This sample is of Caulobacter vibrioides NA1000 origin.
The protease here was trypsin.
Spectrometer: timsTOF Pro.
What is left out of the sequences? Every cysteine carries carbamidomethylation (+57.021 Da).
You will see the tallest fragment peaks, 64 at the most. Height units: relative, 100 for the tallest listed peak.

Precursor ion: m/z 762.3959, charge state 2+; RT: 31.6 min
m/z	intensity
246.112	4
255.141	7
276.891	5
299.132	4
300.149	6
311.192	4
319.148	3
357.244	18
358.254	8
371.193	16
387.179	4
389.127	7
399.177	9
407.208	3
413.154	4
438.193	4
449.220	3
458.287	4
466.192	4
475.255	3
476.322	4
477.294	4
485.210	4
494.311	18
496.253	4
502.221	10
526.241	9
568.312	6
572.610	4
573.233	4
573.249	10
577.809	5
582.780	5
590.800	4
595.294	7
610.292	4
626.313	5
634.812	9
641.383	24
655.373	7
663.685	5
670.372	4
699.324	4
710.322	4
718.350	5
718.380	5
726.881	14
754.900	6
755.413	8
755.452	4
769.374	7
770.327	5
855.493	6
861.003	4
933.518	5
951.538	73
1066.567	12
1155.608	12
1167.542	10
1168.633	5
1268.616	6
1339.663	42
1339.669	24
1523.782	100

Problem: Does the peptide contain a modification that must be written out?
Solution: No.

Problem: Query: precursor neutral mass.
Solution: 1522.777 Da, calculated as (m/z − 1.00728) × 2.

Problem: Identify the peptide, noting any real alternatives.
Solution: ALADSDPVNFHPLK
How sure: 0.99

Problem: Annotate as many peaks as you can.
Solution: {"y3": 357.24, "b4": 371.19, "internal ADSD": 389.13, "internal NFH": 399.18, "y4": 494.31, "b6": 573.25, "internal PVNFH": 595.29, "y11-NH3(2+)": 626.31, "y11(2+)": 634.81, "y5": 641.38, "y13-NH3(2+)": 718.35, "y13(2+)": 726.88, "y6": 755.41, "b8": 769.37, "y8": 951.54, "y9": 1066.57, "b11": 1167.54, "y11": 1268.62, "y12": 1339.66, "prec": 1523.78}

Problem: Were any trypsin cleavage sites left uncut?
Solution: No.

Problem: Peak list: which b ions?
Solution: b4, b6, b8 and b11.

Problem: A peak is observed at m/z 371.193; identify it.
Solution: m/z 371.193 = b4; the first 4 residues (ALAD), charge 1+.